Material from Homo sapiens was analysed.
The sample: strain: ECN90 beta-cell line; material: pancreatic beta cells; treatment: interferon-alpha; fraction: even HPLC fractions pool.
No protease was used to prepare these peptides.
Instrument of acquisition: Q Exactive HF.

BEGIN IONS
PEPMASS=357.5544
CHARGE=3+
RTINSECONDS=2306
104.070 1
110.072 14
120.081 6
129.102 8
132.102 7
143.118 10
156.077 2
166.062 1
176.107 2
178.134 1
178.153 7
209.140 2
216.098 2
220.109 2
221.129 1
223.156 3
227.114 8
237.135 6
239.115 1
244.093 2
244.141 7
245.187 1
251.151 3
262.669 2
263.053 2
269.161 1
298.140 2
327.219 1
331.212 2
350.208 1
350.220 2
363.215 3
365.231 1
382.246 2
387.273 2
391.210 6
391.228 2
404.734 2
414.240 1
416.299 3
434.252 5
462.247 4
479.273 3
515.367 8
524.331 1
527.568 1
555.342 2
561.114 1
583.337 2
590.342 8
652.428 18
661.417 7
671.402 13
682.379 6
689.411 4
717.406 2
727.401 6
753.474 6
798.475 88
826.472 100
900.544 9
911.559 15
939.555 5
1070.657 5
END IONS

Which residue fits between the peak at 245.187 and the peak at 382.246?
Delta = 137.059; match: histidine (H) (residue mass 137.059).

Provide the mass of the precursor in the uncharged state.
M = (m/z − 1.00728) × 3 = 1069.641 Da.

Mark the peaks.
110.072 → immonium H
120.081 → immonium F
132.102 → y1+
209.140 → int VH-CO
223.156 → int HI-CO
227.114 → b2-NH3+
237.135 → int VH
244.141 → b2+
245.187 → y2+
251.151 → int HI
350.220 → int VHI
363.215 → a3+
365.231 → int KVH
382.246 → y3+
391.210 → b3+
404.734 → b7-H2O++
434.252 → a4+
462.247 → b4+
590.342 → b5+
661.417 → a6+
671.402 → b6-H2O+
689.411 → b6+
798.475 → a7+
826.472 → b7+
911.559 → a8+
939.555 → b8+
1070.657 → precursor+

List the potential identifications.
#1 SRFAKVHIL, almost certain

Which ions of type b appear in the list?
b2, b3, b4, b5, b6, b7 and b8.

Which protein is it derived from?
Exosome complex component CSL4 (EXOSC1, Q9Y3B2), residues 80 to 88.

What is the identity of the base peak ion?
Peak m/z 826.472 -> b7+: the first 7 residues (SRFAKVH), charge 1+.